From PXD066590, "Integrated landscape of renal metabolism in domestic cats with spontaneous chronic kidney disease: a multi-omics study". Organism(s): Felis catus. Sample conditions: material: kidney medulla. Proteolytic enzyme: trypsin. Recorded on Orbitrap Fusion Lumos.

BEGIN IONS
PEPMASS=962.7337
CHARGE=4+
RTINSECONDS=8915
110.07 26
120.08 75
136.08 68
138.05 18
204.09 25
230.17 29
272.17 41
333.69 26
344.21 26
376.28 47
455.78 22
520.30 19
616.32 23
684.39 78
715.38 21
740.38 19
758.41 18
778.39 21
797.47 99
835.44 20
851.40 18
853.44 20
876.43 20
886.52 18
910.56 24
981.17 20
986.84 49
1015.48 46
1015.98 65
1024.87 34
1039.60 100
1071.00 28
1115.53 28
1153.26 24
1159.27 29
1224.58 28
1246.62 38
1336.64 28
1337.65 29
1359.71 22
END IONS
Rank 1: [TMT6plex]-NPVSGLLEYAQFAAQPC[Carbamidomethyl]EFHLLEQSGPPHEPR
Reliability: fairly confident, 90%
Error: +1.7 ppm | Explained intensity: 58% | Bond coverage: 10 of 31 | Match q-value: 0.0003 | Protein: Adenosine deaminase RNA specific (ADAR, A0ABI7YZ95) | Observed mass: 3846.906 Da
Peak annotations: {"H immonium": 110.07, "F immonium": 120.08, "Y immonium": 136.08, "intact tag": 230.17, "y2": 272.17, "b1": 344.21, "b5": 684.39, "y13-NH3^2": 740.38, "b6": 797.47, "y8": 876.43, "b7": 910.56, "y17^2": 1015.48, "y17^2 13C": 1015.98, "b8": 1039.60, "y18-NH3^2": 1071.00, "y11": 1246.62, "y12": 1359.71}